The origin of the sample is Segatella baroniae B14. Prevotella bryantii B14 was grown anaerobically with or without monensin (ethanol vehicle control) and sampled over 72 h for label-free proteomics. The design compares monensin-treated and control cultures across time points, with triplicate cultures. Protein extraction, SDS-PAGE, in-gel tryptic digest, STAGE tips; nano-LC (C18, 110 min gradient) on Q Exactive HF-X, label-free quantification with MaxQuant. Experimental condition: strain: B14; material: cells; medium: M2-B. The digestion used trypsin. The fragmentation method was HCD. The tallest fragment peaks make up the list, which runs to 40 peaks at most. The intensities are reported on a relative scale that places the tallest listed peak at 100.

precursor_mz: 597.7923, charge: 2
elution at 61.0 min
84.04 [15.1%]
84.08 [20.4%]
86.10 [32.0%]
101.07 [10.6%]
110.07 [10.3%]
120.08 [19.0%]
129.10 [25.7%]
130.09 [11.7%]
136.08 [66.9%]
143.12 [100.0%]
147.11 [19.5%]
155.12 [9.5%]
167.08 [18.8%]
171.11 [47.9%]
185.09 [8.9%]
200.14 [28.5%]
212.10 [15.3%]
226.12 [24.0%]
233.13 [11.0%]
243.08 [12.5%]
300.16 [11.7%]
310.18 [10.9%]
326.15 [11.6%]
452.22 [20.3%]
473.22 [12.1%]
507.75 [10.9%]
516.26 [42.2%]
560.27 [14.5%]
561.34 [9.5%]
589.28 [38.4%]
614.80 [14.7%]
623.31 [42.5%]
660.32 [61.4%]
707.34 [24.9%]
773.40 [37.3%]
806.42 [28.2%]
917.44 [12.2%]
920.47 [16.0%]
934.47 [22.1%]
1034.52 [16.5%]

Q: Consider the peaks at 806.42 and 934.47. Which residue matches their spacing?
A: They sit 128.05 apart, and that matches glutamine (Q) (residue mass 128.06).

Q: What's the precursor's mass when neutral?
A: Evaluating 2 × (m/z − 1.00728) gives 1193.570 Da.

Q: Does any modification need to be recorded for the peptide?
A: Nope.

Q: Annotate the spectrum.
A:
147.11,y1
310.18,y2
560.27,y4
707.34,y5
806.42,y6
934.47,y7
516.26,y8^2
129.10,y1-18
130.09,y1-17
917.44,y7-17
507.75,y8-17^2
233.13,a2
589.28,parent-17^2
84.04,imm. Q-17
84.08,imm. K-17
101.07,imm. Q
120.08,imm. F
136.08,imm. Y

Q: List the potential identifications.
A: YPQVFSYYK (99%)

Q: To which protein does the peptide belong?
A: Pullulanase, type I (pulA, D8DXY8), residues 513 to 521.

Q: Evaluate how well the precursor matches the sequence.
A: Calculated m/z 597.7951 implies an error of -4.7 ppm.